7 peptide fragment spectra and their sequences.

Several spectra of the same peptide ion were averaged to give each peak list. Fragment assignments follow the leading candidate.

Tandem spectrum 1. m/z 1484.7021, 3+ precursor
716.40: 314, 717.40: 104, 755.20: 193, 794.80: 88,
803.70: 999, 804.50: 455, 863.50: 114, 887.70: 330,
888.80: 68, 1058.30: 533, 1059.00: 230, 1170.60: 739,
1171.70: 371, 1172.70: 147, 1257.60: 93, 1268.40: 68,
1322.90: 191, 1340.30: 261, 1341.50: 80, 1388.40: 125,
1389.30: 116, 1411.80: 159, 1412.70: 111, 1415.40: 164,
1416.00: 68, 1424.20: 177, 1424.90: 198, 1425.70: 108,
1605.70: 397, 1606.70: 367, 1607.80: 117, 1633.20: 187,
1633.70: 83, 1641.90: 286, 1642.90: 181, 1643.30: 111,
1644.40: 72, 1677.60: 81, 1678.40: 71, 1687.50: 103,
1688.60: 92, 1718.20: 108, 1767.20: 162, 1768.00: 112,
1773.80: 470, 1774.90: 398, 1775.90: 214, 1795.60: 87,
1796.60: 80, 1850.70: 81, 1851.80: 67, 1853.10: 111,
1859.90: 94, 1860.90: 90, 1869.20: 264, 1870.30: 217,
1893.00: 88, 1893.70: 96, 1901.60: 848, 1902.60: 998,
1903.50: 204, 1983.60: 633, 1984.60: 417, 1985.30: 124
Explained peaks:
716.40 y6
717.40 y6 isotope
755.20 y14^2
803.70 y15^2
863.50 y7
887.70 y17^2 or b16^2
1058.30 y20^2
1170.60 y10
1171.70 y10 isotope
1257.60 y11
1268.40 y37^3
1340.30 b26^2
1388.40 y28^2 or b27^2
1411.80 y13
1412.70 y13 isotope
1415.40 b28-18^2
1424.20 b28^2
1605.70 y15
1606.70 y15 isotope
1641.90 b33^2
1677.60 b15
1678.40 b15 isotope
1767.20 y34^2
1773.80 y17
1795.60 b36^2
1853.10 y36^2
1859.90 b37-18^2
1869.20 b37^2
1901.60 y37^2
Call: TSVTVYPGDVFC(+57.02)LHTPGGGGYGDPEDPAPPPGSPPLFPAFPER (90%)
Modified residues: carbamidomethylation on C12
Intensity explained: 55%
Protein's organism: Rattus norvegicus

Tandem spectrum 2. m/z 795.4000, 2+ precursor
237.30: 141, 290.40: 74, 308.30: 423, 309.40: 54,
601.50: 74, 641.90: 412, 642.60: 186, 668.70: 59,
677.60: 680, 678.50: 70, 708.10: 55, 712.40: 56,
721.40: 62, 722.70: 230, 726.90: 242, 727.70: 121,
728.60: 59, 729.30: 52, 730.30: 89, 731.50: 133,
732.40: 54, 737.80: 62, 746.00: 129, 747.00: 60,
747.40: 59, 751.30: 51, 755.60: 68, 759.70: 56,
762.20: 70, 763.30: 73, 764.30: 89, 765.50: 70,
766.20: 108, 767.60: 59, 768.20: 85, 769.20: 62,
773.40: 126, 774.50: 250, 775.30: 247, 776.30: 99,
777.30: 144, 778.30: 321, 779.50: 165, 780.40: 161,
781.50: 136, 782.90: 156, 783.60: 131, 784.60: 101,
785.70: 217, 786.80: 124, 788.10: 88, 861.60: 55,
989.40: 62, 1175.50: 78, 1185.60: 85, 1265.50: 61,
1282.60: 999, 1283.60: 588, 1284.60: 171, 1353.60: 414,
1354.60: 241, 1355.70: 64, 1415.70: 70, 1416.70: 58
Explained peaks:
237.30 b2
290.40 b3-18
308.30 b3
601.50 y5
641.90 y11^2
677.60 y12^2
722.70 b13^2
729.30 b7
730.30 y6
746.00 y13^2
861.60 y7
989.40 b9
1175.50 b11
1185.60 y10
1265.50 y11-17
1282.60 y11
1283.60 y11 isotope
1353.60 y12
1354.60 y12 isotope
1415.70 a13
Call: VHAPPINMESVHMK (99%)
Modified residues: none
Intensity explained: 50%
Protein's organism: Rattus norvegicus

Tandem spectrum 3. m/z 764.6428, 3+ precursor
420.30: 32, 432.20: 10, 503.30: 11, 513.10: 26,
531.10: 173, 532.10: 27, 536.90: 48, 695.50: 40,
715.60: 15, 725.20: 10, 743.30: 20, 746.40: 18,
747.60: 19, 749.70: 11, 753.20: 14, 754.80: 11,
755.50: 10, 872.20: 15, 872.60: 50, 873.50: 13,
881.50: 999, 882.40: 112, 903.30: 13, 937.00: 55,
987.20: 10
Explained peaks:
420.30 y4
513.10 b5-18
531.10 b5
532.10 b5 isotope
695.50 y13^2
872.60 y16-18^2
881.50 y16^2
937.00 b17^2
Call: VC(+57.02)DGVPDC(+57.02)PEGDDENNVTSGR (90%)
Modified residues: carbamidomethylation on C2 and carbamidomethylation on C8
Intensity explained: 80%
Protein's organism: Rattus norvegicus

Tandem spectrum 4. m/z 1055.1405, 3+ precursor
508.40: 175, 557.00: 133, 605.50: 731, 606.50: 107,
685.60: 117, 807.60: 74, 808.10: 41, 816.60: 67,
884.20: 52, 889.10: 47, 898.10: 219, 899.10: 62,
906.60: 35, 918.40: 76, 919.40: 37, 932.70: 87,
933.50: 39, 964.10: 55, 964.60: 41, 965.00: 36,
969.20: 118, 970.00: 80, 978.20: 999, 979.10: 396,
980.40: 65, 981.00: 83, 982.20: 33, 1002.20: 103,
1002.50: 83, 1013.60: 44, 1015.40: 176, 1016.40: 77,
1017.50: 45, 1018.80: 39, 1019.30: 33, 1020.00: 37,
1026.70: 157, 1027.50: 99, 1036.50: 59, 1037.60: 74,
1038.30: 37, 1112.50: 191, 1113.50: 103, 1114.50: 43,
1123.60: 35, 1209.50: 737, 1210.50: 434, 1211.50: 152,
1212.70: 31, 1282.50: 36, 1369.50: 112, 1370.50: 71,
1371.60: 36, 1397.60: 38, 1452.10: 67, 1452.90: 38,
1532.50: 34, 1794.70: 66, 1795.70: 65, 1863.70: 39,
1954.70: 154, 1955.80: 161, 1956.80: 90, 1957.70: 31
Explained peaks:
508.40 y9^2
557.00 y10^2
605.50 y11^2
685.60 y12^2
816.60 b14^2
898.10 b15^2
918.40 y8
919.40 y8 isotope
969.20 b16-18^2
978.20 b16^2
1015.40 y9
1016.40 y9 isotope
1026.70 b17^2
1036.50 a9
1112.50 y10
1113.50 y10 isotope
1123.60 b19^2
1209.50 y11
1210.50 y11 isotope
1369.50 y12
1370.50 y12 isotope
1397.60 b12
1452.10 b25^2
1532.50 y13
1794.70 b15
1795.70 b15 isotope
1863.70 y16-18
1954.70 b16
1955.80 b16 isotope
Call: TLTHEHLTMAFDSFYC(+57.02)PPPPC(+57.02)QEAASR (90%)
Modified residues: carbamidomethylation on C16 and carbamidomethylation on C21
Intensity explained: 70%
Protein's organism: Rattus norvegicus

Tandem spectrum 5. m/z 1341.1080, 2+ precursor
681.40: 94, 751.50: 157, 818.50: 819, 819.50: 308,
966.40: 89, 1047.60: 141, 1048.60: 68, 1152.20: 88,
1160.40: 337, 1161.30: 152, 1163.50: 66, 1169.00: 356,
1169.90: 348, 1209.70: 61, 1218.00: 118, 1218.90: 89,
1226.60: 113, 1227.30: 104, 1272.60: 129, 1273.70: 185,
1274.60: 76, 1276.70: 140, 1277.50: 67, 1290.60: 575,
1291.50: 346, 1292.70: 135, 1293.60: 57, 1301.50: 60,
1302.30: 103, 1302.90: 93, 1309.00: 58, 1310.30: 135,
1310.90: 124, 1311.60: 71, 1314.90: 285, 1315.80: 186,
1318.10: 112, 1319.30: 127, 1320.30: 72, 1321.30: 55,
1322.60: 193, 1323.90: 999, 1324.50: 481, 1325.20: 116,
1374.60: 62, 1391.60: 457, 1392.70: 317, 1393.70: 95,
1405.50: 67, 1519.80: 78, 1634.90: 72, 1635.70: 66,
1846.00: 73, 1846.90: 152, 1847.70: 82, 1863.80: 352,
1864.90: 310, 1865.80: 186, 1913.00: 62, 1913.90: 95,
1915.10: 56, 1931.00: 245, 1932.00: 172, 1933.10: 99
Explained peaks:
681.40 y5
751.50 b6
818.50 y6
819.50 y6 isotope
1047.60 y8
1048.60 y8 isotope
1163.50 b9
1169.00 y18^2
1226.60 y19^2
1272.60 y10-18
1273.70 y10-17
1274.60 y10-17 isotope
1276.70 b10
1277.50 b10 isotope
1290.60 y10
1291.50 y10 isotope
1374.60 b11-17
1391.60 b11
1392.70 b11 isotope
1634.90 b13
1846.90 b15-17
1863.80 b15
1864.90 b15 isotope
1913.00 y15-18
1913.90 y15-17
1915.10 y15-17 isotope
1931.00 y15
1932.00 y15 isotope
Call: TKDYQDFQHLDNENDHHQLQR (90%)
Modified residues: none
Intensity explained: 52%
Protein's organism: Rattus norvegicus

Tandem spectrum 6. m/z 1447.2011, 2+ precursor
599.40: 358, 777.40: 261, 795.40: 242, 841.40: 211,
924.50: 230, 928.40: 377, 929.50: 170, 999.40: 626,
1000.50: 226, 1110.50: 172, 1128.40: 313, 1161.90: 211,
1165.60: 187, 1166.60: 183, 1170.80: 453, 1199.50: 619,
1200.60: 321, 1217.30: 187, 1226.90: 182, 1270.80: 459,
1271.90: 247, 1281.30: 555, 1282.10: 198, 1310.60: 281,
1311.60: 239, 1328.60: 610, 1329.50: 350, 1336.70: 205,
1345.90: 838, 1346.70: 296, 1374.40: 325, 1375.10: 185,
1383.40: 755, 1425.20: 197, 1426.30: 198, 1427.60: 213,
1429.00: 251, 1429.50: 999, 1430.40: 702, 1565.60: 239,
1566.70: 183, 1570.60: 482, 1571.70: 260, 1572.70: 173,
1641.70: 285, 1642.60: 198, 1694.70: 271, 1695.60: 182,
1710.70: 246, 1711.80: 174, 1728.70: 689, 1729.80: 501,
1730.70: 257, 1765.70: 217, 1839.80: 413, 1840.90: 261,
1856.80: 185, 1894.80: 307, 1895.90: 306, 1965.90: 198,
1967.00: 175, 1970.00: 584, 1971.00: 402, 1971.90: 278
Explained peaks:
599.40 y5
777.40 b7-18
795.40 b7
841.40 y7
924.50 b8
928.40 y8
929.50 y8 isotope
999.40 y9
1000.50 y9 isotope
1110.50 y10-18
1128.40 y10
1165.60 b10
1170.80 y21^2
1199.50 y11
1200.60 y11 isotope
1270.80 y23^2
1281.30 b23^2
1310.60 y12-18
1311.60 y12-18 isotope
1328.60 y12
1329.50 y12 isotope
1345.90 b24^2
1374.40 b25^2
1565.60 b14
1566.70 b14 isotope
1570.60 y14
1571.70 y14 isotope
1641.70 y15
1642.60 y15 isotope
1694.70 b15
1695.60 b15 isotope
1710.70 y16-18
1711.80 y16-18 isotope
1728.70 y16
1729.80 y16 isotope
1765.70 b16
1856.80 y17
1894.80 b17
1895.90 b17 isotope
1965.90 b18
1967.00 b18 isotope
1970.00 y18
1971.00 y18 isotope
Call: Q(-17.03)LEAEKLELQSALEEAEASLEHEEGK (99%)
Modified residues: cyclisation to pyroglutamate on Q1
Intensity explained: 69%
Protein's organism: Rattus norvegicus

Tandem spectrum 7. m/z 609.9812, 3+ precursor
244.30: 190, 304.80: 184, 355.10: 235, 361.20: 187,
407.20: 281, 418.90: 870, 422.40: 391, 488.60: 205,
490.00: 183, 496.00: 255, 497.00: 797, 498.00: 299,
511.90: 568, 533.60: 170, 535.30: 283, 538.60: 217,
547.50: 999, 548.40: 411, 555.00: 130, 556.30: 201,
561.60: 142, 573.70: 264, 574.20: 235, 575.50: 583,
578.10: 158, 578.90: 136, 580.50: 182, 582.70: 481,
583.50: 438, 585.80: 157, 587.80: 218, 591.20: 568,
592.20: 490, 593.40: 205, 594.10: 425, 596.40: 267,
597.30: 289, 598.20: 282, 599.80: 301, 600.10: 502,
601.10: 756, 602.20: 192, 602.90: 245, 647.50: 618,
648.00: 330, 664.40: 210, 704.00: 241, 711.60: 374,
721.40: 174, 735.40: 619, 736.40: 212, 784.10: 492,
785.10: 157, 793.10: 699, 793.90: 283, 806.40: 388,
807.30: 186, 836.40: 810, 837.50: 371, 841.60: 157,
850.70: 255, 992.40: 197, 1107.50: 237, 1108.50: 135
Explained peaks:
244.30 y2
304.80 b4^2
361.20 b5^2
407.20 y3
418.90 b6^2
422.40 b3
497.00 y8^2
511.90 b7^2
535.30 y4
547.50 b8^2
561.60 b13^3
582.70 b9^2
647.50 b10^2
664.40 y5
704.00 y11^2
711.60 b11^2
721.40 b5
735.40 y6
736.40 y6 isotope
793.10 b12^2
806.40 y7
807.30 y7 isotope
836.40 b6 or y13^2
841.60 b13^2
992.40 y8
1107.50 y9
1108.50 y9 isotope
Call: RQHWLDWAAEKYPK (99%)
Modified residues: none
Intensity explained: 49%
Protein's organism: Rattus norvegicus

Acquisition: In terms of species, the sample is from Rattus norvegicus. Frag. method: CID. The fragment scans are low resolution (about ±0.5 m/z).